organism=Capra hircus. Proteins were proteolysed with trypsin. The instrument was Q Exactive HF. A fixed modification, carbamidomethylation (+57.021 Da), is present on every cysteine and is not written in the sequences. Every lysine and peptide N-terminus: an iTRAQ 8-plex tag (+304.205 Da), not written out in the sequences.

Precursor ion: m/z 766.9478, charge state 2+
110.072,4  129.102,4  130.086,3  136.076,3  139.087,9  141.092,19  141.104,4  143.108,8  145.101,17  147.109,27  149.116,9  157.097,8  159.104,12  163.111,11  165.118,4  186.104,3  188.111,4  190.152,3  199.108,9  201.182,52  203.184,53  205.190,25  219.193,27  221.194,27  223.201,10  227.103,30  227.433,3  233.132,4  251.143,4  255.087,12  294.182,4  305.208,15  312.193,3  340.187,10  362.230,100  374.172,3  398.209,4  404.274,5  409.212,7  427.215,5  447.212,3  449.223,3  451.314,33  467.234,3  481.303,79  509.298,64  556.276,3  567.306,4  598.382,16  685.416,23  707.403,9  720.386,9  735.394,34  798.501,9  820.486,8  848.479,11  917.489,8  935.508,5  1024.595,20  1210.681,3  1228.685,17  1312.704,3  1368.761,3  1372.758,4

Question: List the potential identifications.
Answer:
- GFPEISFK | very strong

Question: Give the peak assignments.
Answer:
m/z 362.230: b1
m/z 481.303: a2
m/z 509.298: b2
m/z 735.394: b4
m/z 451.314: y1
m/z 227.103: int PE
m/z 685.416: y3
m/z 1024.595: y6
m/z 598.382: y2
m/z 305.208: tag ion
m/z 848.479: b5
m/z 340.187: int PEI
m/z 798.501: y4
m/z 707.403: a4
m/z 199.108: int PE-CO
m/z 820.486: a5
m/z 917.489: b6-H2O
m/z 935.508: b6
m/z 427.215: int PEIS
m/z 374.172: int FPE

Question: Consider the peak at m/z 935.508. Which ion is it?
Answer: The signal at m/z 935.508 corresponds to b6, namely the first 6 residues (GFPEIS), charge 1+.

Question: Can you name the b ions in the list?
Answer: b1, b2, b4, b5 and b6.